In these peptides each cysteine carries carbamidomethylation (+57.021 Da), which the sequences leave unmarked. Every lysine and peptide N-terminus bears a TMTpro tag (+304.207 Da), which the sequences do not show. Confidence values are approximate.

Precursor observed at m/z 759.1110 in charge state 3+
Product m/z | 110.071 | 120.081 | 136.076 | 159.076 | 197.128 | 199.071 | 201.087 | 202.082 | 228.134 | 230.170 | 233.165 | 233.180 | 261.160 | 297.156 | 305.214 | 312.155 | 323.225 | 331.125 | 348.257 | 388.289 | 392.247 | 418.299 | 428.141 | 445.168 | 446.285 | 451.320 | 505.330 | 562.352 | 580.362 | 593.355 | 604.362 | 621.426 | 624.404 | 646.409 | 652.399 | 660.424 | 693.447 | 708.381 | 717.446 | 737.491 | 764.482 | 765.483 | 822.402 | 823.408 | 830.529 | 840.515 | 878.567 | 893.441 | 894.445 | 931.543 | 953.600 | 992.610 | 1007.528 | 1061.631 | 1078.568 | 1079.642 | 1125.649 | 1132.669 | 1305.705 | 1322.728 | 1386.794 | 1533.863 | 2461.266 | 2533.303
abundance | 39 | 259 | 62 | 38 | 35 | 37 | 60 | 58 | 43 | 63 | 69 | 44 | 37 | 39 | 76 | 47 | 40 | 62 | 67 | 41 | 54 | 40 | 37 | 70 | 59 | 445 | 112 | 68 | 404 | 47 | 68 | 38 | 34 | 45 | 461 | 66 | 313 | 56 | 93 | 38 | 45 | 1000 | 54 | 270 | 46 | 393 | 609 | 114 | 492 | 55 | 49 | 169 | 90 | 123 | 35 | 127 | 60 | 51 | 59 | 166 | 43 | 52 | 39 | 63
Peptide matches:
#1 SLFLINSAGDIFLEK 0.99
Modified residues: only the fixed ones
Chemical formula: C94[13C]14H173N19[15N]4O29
Precursor mass error: -0.4 ppm
Share of listed intensity explained: 67%
Bond coverage: 13 of 14
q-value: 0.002
Protein match: AP-3 complex subunit mu-2 (Ap3m2, P53678)
Neutral mass: 2274.311 Da
Annotation: 120.08 is immonium F, 159.08 is internal SA, 202.08 is internal NS, 228.13 is internal IN, 233.17 is internal LF-CO, 261.16 is internal LF, 305.21 is cleaved tag, 331.13 is internal SAGD, 392.25 is b1, 451.32 is y1, 505.33 is b2, 562.35 is y2-H2O, 580.36 is y2, 624.40 is a3, 652.40 is b3, 693.45 is y3, 737.49 is a4, 765.48 is b4, 840.52 is y4, 878.57 is b5, 953.60 is y5, 992.61 is b6, 1061.63 is b7-H2O, 1079.64 is b7, 1125.65 is y7, 1132.67 is b8-H2O, 1305.71 is b10-NH3, 1322.73 is b10

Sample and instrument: Sample: Rattus norvegicus. The protein sample was treated with trypsin for digestion. Acquisition was done on Q Exactive HF.